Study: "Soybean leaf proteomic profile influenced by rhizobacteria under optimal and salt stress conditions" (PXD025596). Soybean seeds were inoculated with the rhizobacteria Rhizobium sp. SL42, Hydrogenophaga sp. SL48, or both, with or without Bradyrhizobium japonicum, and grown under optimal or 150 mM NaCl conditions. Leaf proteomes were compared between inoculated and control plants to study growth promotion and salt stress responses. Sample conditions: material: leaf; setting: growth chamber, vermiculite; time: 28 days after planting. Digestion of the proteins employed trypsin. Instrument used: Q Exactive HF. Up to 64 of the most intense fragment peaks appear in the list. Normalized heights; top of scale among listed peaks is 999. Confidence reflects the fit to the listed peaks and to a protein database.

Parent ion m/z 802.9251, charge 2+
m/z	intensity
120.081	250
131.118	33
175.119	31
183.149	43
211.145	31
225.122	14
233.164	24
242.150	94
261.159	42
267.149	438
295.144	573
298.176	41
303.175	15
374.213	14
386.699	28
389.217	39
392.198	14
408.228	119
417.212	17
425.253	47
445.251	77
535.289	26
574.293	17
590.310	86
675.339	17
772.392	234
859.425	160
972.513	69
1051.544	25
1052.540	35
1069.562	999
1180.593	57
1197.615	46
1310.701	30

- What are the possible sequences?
  - FFLQPLSPTEAAQR: 99%

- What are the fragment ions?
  [(1069.562, "y10"), (295.144, "b2"), (267.149, "a2"), (120.081, "immonium F"), (772.392, "y7"), (859.425, "y8"), (408.228, "b3"), (242.150, "int(LQ)"), (590.310, "y11-H2O^2"), (445.251, "y4"), (972.513, "y9"), (1180.593, "y11-NH3"), (1197.615, "y11"), (183.149, "int(PL-CO)"), (261.159, "int(FL)"), (298.176, "int(PLS)"), (389.217, "int(FLQ)"), (1052.540, "y10-NH3"), (211.145, "int(PL)"), (175.119, "y1"), (1310.701, "y12"), (386.699, "y7^2"), (535.289, "y10^2"), (1051.544, "y10-H2O"), (233.164, "int(FL-CO)"), (675.339, "y6"), (574.293, "y5"), (303.175, "y2"), (374.213, "y3")]

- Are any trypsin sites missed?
  No, none.

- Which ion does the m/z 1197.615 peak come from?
  What appears at m/z 1197.615 is y11, namely the last 11 residues (QPLSPTEAAQR), charge 1+.

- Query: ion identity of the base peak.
  The peak at m/z 1069.562 is the ion y10, which here means the last 10 residues (PLSPTEAAQR), charge 1+.